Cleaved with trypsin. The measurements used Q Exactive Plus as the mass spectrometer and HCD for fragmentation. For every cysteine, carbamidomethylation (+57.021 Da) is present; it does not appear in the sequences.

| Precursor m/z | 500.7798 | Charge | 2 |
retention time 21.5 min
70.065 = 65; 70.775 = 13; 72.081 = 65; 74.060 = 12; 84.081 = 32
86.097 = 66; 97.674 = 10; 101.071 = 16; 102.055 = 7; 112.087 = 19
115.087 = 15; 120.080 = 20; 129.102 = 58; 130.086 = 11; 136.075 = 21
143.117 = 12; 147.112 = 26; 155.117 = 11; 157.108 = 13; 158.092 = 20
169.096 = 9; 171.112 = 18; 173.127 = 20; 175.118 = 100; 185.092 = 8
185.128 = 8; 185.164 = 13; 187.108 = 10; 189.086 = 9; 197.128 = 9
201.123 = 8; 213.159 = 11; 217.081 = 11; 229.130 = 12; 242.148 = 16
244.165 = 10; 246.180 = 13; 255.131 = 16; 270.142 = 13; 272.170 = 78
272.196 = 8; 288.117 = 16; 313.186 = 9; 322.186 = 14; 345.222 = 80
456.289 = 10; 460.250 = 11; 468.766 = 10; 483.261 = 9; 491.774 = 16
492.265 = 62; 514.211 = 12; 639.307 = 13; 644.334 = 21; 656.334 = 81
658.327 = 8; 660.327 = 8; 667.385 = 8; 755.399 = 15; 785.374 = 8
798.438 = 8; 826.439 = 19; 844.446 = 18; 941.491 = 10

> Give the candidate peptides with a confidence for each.
RSLPSDVAR
ID confidence: 0.99

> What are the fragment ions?
y1 (175.12), y3 (345.22), y4 (460.25), y6 (644.33), y8 (844.45), b6 (656.33), b7 (755.40), b8 (826.44), y1-H2O (157.11), y1-NH3 (158.09), y2-NH3 (229.13), b6-NH3 (639.31), a8 (798.44), prec-H2O^2 (491.77), prec-NH3^2 (492.27), VA-CO internal (143.12), VA internal (171.11), SL-CO internal (173.13), PS internal (185.09), SL internal (201.12), Imm-P (70.07), Imm-V (72.08), Imm-L/I (86.10), Imm-R-NH3 (112.09)

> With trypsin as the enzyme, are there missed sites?
1 left uncut: after R1.

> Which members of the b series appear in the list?
b6, b7 and b8.

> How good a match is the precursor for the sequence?
The m/z calculates to 500.7803, so the error is -1.1 ppm.